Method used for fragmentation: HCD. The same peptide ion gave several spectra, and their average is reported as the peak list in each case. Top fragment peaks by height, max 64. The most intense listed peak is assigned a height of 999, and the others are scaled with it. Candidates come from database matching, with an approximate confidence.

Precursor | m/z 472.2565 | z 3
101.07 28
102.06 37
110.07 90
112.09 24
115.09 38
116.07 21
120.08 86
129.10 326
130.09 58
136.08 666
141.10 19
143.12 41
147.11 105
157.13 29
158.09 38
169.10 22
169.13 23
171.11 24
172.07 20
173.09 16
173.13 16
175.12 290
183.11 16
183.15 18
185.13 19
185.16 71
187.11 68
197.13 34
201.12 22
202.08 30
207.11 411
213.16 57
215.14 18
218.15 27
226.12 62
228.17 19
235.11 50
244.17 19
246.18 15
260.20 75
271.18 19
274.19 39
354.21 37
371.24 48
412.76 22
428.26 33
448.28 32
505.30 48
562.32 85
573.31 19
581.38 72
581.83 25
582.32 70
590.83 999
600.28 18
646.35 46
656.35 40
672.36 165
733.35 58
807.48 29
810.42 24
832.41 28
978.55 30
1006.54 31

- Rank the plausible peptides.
  #1 AYGNNASRPIPVR [0.99]

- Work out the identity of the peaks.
  y11 2+: 590.83
imm. Y: 136.08
a2: 207.11
y1: 175.12
y12 2+: 672.36
y10 2+: 562.32
y5: 581.38
y11-NH3 2+: 582.32
b2: 235.11
y9 2+: 505.30
y3: 371.24
y2: 274.19
y1-NH3: 158.09
y3-NH3: 354.21
int. PV: 197.13
y8 2+: 448.28
y7-NH3: 807.48
y11-H2O 2+: 581.83
imm. R-NH3: 112.09
int. PV-CO: 169.13
y7 2+: 412.76
int. GN: 172.07

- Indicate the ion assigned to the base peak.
  m/z 590.83 represents y11 2+, namely the last 11 residues (GNNASRPIPVR), charge 2+.

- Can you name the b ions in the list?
  b2.

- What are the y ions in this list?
  y1, y2, y3, y5, y7, y8, y9, y10, y11 and y12.

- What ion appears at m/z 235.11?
  The signal at m/z 235.11 corresponds to b2, namely the first 2 residues (AY), charge 1+.